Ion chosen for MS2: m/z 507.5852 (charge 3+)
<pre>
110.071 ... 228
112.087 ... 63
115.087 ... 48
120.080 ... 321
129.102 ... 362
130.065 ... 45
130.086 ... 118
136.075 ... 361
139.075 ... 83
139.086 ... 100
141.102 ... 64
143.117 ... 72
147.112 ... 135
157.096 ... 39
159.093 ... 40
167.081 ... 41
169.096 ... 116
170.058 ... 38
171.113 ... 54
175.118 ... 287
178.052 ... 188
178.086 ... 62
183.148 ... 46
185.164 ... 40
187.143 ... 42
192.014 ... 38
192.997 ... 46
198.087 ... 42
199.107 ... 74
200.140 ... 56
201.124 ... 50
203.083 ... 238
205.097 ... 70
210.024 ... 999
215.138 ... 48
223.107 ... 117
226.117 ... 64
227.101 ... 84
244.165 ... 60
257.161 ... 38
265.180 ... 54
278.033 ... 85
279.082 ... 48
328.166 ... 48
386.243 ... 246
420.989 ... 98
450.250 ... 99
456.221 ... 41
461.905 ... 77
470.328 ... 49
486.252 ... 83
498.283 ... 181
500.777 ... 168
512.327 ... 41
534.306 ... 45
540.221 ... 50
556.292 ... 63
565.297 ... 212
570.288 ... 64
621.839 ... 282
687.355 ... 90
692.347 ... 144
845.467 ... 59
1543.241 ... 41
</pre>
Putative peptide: M[Oxidation]MIENDLEVVRR
P(correct): 0.85
Also possible: MM[Oxidation]IENDLEVVRR, probability 0.15
Too few site-determining ions to place the modification firmly.
Modified residues: oxidation on M1
Calculated monoisotopic mass: 1519.7487 Da
Precursor error: -9.8 ppm
Share of listed intensity explained: 23%
Cleavages seen: 7 of 11
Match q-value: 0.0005
Protein: GDP-mannose 4,6-dehydratase (MUR, A0A0K2GG12)
Protein positions: 319-330
Species: Nitrospira moscoviensis
What each peak is, taking the likeliest candidate: {"y1 +R": 175.118, "y4^2 +VVR": 265.180, "y6^2 +LE": 386.243, "y8^2 +ND": 500.777, "y9^2 +E": 565.297, "y10^2 +I": 621.839, "y11^2 +M": 687.355, "b2 +M[Oxidation]M": 279.082, "y4-NH3": 512.327, "y9-H2O^2": 556.292, "b3-CH4SO": 328.166, "prec-CH4SO^3": 486.252, "imm R-NH3": 112.087}

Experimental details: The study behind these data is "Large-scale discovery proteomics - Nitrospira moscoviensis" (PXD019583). Derived from Nitrospira moscoviensis. Conditions of this sample: run type: fraction series; strain: M-1; genome: NZ_CP011801.1; material: cells; medium: NOB mineral salts medium with nitrite; setting: membrane bioreactor, steady state; extract: soluble protein fraction, high pH reversed-phase fractionated; fraction: high pH fraction 4. Proteins were proteolysed with trypsin. Instrument: Q Exactive.